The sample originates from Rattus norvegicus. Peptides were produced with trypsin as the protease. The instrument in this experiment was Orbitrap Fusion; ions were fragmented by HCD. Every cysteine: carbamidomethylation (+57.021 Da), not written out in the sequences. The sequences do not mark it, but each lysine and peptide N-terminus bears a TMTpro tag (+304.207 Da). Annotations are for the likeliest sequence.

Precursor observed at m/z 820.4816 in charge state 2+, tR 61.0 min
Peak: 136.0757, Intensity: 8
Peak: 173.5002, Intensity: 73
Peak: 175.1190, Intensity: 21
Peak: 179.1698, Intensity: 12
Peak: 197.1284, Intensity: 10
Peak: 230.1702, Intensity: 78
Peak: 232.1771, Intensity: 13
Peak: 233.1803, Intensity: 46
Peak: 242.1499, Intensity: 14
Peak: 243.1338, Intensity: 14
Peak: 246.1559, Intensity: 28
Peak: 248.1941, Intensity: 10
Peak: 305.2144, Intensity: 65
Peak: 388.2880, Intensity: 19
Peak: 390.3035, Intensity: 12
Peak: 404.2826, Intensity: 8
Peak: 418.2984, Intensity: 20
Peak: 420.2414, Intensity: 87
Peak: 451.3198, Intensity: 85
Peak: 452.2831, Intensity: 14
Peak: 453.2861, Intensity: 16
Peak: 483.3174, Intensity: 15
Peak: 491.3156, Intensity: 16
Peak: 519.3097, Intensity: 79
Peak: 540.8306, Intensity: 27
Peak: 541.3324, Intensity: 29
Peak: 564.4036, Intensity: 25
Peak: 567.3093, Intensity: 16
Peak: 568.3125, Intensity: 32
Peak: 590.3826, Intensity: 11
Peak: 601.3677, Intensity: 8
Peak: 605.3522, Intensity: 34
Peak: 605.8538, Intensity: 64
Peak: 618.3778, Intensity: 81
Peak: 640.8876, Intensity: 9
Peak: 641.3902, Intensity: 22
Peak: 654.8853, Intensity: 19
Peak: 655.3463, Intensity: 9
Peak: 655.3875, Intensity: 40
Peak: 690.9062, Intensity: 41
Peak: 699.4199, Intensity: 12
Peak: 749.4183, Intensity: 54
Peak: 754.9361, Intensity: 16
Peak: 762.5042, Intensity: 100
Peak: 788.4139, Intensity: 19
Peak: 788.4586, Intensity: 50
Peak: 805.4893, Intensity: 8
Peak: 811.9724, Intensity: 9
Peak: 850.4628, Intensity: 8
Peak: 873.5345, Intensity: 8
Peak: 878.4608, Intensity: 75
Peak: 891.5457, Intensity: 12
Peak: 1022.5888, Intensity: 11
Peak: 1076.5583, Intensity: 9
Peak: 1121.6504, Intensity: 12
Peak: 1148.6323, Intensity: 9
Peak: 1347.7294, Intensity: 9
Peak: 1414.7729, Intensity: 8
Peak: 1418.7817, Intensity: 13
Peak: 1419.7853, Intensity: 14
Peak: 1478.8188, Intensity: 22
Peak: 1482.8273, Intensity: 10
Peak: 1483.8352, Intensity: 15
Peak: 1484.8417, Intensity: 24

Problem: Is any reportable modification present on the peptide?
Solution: Nope.

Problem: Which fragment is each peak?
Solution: {"y1": 451.32, "y2": 564.40, "y4": 762.50, "y5": 891.55, "y6": 1022.59, "y7": 1121.65, "b1": 420.24, "b2": 519.31, "b3": 618.38, "b4": 749.42, "b5": 878.46, "b7": 1076.56, "y5-18": 873.53, "a2": 491.32, "a3": 590.38, "a5": 850.46, "prec-17(2+)": 811.97, "tag ion": 305.21}

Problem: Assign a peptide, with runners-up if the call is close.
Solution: DVVMEPTIK
Probability: 0.99